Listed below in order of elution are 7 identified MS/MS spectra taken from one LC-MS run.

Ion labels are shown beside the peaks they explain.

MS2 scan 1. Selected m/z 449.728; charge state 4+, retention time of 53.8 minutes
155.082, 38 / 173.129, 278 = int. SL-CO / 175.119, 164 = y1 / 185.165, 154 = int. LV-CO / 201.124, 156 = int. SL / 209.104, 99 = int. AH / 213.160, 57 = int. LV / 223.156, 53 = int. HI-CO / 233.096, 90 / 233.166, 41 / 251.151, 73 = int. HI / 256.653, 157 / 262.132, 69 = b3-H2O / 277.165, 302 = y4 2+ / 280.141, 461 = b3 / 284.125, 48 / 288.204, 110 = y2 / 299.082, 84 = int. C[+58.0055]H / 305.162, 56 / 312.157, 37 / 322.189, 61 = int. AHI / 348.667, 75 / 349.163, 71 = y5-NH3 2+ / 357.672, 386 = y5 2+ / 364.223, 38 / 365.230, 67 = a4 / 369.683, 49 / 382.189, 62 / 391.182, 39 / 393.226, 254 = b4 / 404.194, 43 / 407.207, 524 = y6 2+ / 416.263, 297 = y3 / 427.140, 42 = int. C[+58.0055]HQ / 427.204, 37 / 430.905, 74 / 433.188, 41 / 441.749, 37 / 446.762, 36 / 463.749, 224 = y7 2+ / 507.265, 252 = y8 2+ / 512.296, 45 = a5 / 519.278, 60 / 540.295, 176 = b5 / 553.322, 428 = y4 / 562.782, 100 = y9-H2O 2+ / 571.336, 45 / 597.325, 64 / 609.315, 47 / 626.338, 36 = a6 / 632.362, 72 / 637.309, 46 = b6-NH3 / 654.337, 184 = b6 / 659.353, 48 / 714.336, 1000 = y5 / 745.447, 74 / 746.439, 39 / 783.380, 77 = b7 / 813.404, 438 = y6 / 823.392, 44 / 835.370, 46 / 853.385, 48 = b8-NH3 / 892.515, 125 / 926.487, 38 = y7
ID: AAHIFNESLVC[+58.0055]HQIR (90%)

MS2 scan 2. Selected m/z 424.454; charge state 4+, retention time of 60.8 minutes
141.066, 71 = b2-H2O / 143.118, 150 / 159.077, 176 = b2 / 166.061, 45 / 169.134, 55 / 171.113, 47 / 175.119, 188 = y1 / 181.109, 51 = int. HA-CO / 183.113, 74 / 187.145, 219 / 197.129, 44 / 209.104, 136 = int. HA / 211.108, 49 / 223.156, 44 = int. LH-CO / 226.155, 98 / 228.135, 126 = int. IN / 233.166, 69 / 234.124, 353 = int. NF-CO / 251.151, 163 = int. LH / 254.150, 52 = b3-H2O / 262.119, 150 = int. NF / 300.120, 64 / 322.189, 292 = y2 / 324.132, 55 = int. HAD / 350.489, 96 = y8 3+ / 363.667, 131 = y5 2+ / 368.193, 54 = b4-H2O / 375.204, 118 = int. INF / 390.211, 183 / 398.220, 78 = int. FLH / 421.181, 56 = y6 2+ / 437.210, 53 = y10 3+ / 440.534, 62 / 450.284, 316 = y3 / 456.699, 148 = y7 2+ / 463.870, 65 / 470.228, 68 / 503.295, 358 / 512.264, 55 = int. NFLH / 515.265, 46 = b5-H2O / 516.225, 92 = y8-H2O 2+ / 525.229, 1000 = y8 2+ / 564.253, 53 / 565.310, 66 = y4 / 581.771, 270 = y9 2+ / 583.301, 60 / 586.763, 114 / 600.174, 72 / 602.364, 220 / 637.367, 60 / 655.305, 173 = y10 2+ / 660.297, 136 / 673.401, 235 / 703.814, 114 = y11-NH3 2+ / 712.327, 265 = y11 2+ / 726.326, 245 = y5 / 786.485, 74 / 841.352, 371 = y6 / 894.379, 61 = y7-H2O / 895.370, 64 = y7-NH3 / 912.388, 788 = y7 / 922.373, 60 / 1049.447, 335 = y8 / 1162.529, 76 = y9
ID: GTINFLHADC[+58.0055]DKFR (90%)

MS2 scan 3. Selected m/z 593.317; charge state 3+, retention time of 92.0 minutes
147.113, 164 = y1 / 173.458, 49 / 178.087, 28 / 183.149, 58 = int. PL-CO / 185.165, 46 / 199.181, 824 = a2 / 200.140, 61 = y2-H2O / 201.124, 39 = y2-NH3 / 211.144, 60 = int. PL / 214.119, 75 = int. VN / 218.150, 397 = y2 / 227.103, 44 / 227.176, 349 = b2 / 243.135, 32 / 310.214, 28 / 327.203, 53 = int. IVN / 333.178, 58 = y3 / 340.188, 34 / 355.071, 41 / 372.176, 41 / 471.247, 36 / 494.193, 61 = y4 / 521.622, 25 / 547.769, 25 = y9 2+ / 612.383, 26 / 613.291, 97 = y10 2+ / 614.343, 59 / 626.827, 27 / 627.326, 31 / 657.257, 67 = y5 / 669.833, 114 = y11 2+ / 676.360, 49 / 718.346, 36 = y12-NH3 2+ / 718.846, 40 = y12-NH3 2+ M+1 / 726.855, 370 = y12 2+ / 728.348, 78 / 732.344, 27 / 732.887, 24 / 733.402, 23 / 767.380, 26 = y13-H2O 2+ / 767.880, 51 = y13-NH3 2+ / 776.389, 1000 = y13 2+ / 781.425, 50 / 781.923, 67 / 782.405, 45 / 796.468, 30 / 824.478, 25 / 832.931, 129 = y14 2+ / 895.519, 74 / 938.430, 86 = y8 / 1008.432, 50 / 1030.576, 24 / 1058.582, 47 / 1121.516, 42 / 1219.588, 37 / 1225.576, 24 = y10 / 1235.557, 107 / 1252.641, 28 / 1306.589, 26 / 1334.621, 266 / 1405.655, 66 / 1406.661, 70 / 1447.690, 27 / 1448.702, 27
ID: LIVNLMRPLAYC[+58.0055]DAK (90%)

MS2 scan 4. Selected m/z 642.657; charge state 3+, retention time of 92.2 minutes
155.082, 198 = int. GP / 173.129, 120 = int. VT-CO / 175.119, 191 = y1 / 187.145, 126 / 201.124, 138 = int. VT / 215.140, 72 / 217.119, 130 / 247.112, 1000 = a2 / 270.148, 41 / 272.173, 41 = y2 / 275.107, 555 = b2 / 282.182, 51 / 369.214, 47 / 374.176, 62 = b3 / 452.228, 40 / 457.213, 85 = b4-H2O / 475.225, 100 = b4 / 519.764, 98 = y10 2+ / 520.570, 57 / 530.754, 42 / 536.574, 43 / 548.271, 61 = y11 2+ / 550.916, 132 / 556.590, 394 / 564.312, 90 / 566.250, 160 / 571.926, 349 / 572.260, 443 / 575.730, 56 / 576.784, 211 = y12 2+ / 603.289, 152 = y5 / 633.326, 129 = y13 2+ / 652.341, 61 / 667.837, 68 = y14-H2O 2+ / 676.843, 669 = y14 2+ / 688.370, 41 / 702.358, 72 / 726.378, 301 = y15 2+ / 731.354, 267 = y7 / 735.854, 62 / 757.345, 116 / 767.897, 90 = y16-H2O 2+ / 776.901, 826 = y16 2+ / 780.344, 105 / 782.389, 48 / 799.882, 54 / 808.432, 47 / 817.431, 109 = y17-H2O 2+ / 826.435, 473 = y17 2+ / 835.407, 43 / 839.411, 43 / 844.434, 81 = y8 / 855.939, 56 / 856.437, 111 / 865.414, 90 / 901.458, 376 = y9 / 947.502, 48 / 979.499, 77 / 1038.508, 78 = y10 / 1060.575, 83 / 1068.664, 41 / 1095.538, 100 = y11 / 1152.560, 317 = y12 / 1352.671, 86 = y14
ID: C[+58.0055]LVTVSIGGHGLGAC[+58.0055]LGPR (90%)

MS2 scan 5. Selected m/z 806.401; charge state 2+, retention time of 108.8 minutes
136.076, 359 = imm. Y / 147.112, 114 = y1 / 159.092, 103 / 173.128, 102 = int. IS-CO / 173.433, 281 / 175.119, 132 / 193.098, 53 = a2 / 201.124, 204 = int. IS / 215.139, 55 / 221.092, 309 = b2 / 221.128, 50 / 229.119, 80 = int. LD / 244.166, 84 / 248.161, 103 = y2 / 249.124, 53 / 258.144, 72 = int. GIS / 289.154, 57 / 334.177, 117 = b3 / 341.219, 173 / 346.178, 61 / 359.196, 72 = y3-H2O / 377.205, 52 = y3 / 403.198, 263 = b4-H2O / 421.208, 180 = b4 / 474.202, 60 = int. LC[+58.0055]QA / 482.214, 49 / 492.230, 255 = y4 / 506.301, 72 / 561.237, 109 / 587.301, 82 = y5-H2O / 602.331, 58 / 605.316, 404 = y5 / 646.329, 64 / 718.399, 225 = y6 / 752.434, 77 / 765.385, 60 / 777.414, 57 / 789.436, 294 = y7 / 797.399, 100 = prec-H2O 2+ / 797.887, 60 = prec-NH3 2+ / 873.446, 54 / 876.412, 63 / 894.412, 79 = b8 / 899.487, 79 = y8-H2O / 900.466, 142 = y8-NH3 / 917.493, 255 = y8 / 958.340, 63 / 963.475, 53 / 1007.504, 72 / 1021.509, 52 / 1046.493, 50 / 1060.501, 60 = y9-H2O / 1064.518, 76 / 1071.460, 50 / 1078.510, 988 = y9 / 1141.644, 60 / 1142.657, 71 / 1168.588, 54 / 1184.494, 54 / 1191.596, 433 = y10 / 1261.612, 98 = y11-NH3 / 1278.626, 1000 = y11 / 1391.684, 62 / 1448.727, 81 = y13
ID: YGISLC[+58.0055]QAILDETK (90%)

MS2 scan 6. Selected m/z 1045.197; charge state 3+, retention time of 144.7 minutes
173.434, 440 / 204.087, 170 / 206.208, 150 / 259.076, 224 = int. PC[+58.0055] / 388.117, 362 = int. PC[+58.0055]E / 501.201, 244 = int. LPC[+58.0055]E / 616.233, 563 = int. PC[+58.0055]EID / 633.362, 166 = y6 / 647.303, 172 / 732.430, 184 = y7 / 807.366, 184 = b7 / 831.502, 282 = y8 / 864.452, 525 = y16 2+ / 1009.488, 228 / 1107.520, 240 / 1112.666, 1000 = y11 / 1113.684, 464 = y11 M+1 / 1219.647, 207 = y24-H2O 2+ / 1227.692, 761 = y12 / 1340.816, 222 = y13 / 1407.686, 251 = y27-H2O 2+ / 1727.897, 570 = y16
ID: VAMNVYELSSAAGLPC[+58.0055]EIDPALVVALSSQK (90%)

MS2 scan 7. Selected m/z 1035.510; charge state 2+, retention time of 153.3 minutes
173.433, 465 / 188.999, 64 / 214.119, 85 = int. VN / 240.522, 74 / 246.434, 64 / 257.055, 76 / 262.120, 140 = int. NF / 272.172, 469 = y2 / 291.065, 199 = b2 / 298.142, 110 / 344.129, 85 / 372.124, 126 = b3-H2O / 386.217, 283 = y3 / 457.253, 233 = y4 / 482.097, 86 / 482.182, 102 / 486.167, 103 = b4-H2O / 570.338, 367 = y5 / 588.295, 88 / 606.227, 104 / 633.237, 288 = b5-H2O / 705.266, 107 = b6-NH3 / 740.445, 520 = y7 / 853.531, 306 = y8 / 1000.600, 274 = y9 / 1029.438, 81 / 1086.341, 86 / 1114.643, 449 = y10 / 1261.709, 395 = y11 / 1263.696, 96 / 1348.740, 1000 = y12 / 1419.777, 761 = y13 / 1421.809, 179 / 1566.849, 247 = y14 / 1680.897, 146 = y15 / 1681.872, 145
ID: EC[+58.0055]VNFASFNFLGLLANPR (90%)

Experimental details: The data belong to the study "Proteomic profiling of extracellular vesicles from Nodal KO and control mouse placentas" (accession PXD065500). The origin of the sample is Mus musculus. Conditions of this sample: material: placental extracellular vesicles; time: embryonic day 10.5; extract: size exclusion chromatography EVs, gel band. Cleavage enzyme: trypsin. The instrument was Orbitrap Fusion.